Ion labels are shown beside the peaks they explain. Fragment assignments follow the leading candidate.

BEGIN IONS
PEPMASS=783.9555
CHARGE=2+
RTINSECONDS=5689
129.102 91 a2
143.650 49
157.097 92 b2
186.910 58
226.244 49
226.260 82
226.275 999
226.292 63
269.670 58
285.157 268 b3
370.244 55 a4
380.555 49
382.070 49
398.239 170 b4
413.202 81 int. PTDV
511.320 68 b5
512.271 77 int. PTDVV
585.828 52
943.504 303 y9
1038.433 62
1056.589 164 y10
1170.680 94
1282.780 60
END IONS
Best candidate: GVQLLLPTDVVVADK (90%)
Modifications: none | Formula: C71H123N17O22 | Precursor error: -4.1 ppm | Measured neutral mass: 1565.896 Da

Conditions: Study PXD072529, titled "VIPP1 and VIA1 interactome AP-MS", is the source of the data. The study's record names Synechocystis sp. PCC 6803 and Chlamydomonas reinhardtii. Proteolysis: trypsin. Fragmentation | HCD.